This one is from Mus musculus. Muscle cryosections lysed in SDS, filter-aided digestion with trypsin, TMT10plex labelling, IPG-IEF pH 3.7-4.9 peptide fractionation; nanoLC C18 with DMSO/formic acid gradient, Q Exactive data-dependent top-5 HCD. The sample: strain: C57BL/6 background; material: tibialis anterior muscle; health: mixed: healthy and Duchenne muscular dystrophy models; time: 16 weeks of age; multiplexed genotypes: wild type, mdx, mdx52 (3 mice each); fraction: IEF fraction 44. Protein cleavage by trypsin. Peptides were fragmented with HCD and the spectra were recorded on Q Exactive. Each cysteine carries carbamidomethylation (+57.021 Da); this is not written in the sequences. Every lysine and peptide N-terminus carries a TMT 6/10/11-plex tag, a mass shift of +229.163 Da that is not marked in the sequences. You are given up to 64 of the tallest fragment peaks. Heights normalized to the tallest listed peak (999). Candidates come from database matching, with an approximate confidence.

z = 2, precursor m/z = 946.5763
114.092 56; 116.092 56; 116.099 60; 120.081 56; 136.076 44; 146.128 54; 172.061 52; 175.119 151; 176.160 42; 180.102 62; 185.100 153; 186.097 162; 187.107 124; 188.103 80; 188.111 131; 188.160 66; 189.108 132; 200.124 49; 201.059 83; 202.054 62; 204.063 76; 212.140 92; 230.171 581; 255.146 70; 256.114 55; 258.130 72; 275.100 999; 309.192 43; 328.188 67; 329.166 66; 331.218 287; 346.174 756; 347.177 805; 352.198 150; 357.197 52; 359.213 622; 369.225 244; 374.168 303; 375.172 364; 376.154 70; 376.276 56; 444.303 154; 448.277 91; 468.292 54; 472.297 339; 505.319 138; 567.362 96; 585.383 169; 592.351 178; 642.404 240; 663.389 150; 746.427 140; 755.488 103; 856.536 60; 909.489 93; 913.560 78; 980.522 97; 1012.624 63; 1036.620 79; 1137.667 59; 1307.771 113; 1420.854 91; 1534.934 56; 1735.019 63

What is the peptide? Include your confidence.
EILGLTGVALEVVPPR 99%

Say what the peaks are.
  175.119 y1
  230.171 intact tag
  255.146 y2-NH3
  328.188 EVV internal
  331.218 a1
  352.198 y3-NH3
  359.213 b1
  369.225 y3
  444.303 a2
  468.292 y4
  472.297 b2
  567.362 y5
  585.383 b3
  642.404 b4
  755.488 b5
  856.536 b6
  913.560 b7
  1012.624 b8
  1036.620 y10
  1137.667 y11
  1307.771 y13
  1420.854 y14